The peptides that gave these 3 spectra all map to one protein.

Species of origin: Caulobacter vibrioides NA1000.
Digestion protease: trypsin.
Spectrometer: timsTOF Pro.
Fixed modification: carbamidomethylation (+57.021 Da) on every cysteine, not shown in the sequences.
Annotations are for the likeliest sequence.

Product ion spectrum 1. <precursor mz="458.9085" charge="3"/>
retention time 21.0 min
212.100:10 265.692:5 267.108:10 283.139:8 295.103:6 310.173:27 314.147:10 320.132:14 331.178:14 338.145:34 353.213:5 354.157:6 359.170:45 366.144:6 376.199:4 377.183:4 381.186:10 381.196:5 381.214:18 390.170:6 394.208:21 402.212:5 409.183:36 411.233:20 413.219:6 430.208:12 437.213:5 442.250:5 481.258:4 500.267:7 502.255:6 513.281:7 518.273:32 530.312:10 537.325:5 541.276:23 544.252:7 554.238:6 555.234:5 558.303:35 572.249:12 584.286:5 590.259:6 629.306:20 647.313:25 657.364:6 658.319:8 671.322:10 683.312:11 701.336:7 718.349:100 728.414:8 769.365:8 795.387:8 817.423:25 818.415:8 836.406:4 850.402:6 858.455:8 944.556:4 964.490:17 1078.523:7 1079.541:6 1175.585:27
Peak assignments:
- 267.108: internal-EH
- 283.139: internal-APN
- 310.173: y2
- 338.145: internal-AEH
- 359.170: internal-PNF
- 381.214: y3
- 394.208: b4-NH3
- 409.183: internal-AEHA
- 411.233: b4
- 430.208: internal-APNF
- 437.213: internal-VAEH
- 518.273: y4
- 530.312: a5
- 541.276: b5-NH3
- 558.303: b5
- 629.306: y5-H2O
- 647.313: y5
- 657.364: b6
- 658.319: internal-PNFVAE
- 701.336: y6-NH3
- 718.349: y6
- 728.414: b7
- 817.423: y7
- 964.490: y8
- 1078.523: y9
- 1175.585: y10
Sequence: KAPNFVAEHAYK 0.99

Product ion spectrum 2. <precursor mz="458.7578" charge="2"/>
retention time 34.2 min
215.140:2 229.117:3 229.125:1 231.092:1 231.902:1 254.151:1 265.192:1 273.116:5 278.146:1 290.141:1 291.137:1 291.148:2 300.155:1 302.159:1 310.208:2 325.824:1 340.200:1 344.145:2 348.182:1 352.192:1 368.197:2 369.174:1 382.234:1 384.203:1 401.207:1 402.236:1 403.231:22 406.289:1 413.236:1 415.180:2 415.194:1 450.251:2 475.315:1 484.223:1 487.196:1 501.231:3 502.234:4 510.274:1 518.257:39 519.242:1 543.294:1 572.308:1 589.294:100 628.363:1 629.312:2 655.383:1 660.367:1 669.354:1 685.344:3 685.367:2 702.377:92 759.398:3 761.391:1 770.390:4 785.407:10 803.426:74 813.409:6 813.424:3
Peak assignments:
- 215.140: b2
- 229.117: internal-DL
- 273.116: y2-NH3
- 300.155: internal-LAD
- 344.145: internal-DLD
- 403.231: y3
- 415.180: internal-ADLD
- 501.231: y4-NH3
- 518.257: y4
- 589.294: y5
- 685.344: y6-NH3
- 702.377: y6
- 785.407: y7-H2O
- 803.426: y7
Sequence: ITLADLDR 0.99

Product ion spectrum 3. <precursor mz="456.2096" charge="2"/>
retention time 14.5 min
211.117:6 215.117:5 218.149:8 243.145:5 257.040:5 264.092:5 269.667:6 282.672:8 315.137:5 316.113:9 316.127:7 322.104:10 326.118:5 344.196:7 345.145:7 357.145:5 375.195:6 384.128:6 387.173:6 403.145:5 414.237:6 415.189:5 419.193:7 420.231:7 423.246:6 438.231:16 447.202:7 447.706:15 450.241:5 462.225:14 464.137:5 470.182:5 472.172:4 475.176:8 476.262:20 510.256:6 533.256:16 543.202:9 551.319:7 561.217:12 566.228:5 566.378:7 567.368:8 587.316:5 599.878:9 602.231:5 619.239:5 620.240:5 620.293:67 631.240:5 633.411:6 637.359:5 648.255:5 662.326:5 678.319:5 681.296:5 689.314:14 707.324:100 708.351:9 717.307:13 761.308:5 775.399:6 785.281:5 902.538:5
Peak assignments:
- 218.149: y2
- 316.113: internal-ADE
- 419.193: y8-NH3²⁺
- 447.202: prec-H2O²⁺
- 447.706: prec-NH3²⁺
- 462.225: y4
- 533.256: y5
- 620.293: y6
- 689.314: y7-H2O
- 707.324: y7
Sequence: GFSSADEAK 0.99

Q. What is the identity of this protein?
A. Arginine--tRNA ligase (argS, B8H4W0).

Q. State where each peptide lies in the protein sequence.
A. GFSSADEAK (194-202), ITLADLDR (211-218), KAPNFVAEHAYK (537-548).

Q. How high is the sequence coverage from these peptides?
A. 29 of the 600 residues, or 5%.